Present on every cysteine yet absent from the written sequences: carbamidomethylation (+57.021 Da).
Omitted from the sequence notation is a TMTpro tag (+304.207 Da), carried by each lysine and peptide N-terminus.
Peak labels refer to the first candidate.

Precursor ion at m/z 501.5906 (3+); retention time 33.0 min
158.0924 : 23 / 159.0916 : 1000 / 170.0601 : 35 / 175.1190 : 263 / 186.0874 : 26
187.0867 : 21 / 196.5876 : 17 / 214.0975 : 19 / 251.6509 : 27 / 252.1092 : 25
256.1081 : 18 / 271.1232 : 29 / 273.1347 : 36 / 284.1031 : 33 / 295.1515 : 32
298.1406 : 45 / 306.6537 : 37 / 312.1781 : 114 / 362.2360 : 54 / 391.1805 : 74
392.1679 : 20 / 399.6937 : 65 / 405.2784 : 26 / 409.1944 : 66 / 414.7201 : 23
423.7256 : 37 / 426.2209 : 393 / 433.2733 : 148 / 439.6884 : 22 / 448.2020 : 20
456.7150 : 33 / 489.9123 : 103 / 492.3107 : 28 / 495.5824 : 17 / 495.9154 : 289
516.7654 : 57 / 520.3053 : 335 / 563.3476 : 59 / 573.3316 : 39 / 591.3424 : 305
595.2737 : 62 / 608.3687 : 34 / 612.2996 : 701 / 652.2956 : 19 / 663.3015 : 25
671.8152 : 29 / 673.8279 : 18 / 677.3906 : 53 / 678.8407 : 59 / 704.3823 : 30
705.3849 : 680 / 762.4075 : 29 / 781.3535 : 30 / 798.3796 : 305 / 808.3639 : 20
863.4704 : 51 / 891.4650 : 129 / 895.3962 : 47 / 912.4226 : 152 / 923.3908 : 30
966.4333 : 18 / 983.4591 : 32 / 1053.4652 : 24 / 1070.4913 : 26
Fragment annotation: [(175.1190, "y1 +R"), (312.1781, "y2 +H"), (426.2209, "y3 +N"), (612.2996, "y4 +W"), (306.6537, "y4(2+)"), (798.3796, "y5 +W"), (399.6937, "y5(2+)"), (912.4226, "y6 +N"), (456.7150, "y6(2+)"), (983.4591, "y7 +A"), (1070.4913, "y8 +S"), (362.2360, "b1 +G"), (433.2733, "b2 +A"), (520.3053, "b3 +S"), (591.3424, "b4 +A"), (705.3849, "b5 +N"), (891.4650, "b6 +W"), (158.0924, "y1-NH3"), (295.1515, "y2-NH3"), (409.1944, "y3-NH3"), (595.2737, "y4-NH3"), (298.1406, "y4-NH3(2+)"), (781.3535, "y5-NH3"), (391.1805, "y5-NH3(2+)"), (895.3962, "y6-NH3"), (448.2020, "y6-NH3(2+)"), (966.4333, "y7-NH3"), (1053.4652, "y8-NH3"), (573.3316, "b4-H2O"), (405.2784, "a2"), (492.3107, "a3"), (563.3476, "a4"), (677.3906, "a5"), (863.4704, "a6"), (495.5824, "precursor-H2O(3+)"), (495.9154, "precursor-NH3(3+)"), (186.0874, "int. AN"), (252.1092, "int. NH"), (159.0916, "immonium W")]
Top hit: GASANWWNHR
How sure: 0.99
Mods: only the fixed ones
Chemical formula: C61[13C]7H96N20[15N]2O17
Theoretical neutral mass: 1501.7499 Da
Precursor error: +0.0 ppm
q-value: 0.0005
Measured neutral mass: 1501.750 Da
Stretches of unproven order: none

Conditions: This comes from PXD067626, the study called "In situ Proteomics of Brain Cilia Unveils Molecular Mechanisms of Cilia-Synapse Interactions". Sampled organism(s): Mus musculus. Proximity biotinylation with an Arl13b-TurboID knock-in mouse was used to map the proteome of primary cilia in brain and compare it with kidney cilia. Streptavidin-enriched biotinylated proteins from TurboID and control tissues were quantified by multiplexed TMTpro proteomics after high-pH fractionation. Experimental condition: extract: streptavidin-enriched biotinylated proteins; fraction: fraction 10. Cleaved with trypsin. Fragmented by HCD.